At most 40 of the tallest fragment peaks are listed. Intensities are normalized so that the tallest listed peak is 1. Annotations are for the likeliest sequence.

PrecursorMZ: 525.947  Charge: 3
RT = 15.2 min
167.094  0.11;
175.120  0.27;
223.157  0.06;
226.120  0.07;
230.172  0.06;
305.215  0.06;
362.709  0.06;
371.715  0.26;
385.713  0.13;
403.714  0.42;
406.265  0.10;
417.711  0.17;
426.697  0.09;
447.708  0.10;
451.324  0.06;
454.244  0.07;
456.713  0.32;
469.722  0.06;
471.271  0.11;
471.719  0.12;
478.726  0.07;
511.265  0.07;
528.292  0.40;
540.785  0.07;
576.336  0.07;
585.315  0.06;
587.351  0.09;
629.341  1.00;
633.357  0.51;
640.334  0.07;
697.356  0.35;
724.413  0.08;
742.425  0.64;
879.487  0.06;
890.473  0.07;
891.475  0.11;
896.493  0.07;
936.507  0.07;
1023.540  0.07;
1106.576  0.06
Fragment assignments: 175.12 -> y(1); 471.27 -> y(4); 528.29 -> y(5); 629.34 -> y(6); 742.43 -> y(7); 371.72 -> y(7)^2; 879.49 -> y(8); 936.51 -> y(9); 1023.54 -> y(10); 406.27 -> b(1); 640.33 -> b(3); 697.36 -> b(4); 417.71 -> b(5)^2; 454.24 -> y(4)-NH3; 511.27 -> y(5)-NH3; 724.41 -> y(7)-H2O; 362.71 -> y(7)-H2O^2; 1106.58 -> y(11)-CH4SO; 576.34 -> b(3)-CH4SO; 633.36 -> b(4)-CH4SO; 226.12 -> int(PQ); 305.22 -> cleaved tag
Sequences that fit:
1. [TMTpro]-TM[Oxidation]SGHLTGPQAR, 90%
Modified residues: a TMTpro tag on the N-terminus and oxidation on M2; Calculated mass: 1574.8160 Da; Share of listed intensity explained: 69%; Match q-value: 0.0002; From protein: Intersectin-1 (Itsn1, Q9Z0R4); Stretches of unproven order: P9-A11

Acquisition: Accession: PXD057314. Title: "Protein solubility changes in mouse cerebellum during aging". Material from Mus musculus was analysed. Conditions of this sample: run type: fraction series; material: cerebellum; fraction: 54. Peptides were generated by digestion with trypsin. Mass spectrometer Orbitrap Exploris 480, fragmentation HCD.